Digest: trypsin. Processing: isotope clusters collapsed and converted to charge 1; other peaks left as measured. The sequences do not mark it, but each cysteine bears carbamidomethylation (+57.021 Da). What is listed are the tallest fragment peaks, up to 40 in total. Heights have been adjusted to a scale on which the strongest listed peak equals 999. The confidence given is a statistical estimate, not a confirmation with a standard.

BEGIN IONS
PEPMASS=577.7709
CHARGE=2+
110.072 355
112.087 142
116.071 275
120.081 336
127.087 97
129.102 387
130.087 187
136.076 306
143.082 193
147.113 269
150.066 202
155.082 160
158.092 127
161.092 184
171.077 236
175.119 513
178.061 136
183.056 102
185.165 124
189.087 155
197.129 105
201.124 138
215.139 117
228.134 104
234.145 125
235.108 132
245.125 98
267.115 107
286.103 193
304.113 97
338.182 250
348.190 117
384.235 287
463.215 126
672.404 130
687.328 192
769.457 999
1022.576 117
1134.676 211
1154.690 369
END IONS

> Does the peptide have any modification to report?
Negative.

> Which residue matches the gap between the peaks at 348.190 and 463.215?
Observed difference: 115.025. Matching residue: aspartate (D). Residue mass: 115.027.

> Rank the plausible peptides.
STDFQLDNSK
How sure: 0.99
Alternatives: none in contention

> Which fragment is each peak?
129.10 -> y(1)-H2O; 120.08 -> imm F; 147.11 -> y(1); 171.08 -> b(2)-H2O; 286.10 -> b(3)-H2O; 687.33 -> y(6)-NH3; 130.09 -> y(1)-NH3; 161.09 -> a(2); 189.09 -> b(2); 463.22 -> y(4); 234.15 -> y(2); 348.19 -> y(3); 304.11 -> b(3)

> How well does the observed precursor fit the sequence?
Theoretical m/z = 577.7698, thus error = +1.8 ppm.

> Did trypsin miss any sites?
There are none.

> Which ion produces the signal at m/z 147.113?
m/z 147.113, ion y(1), the last residue (K), charge 1+.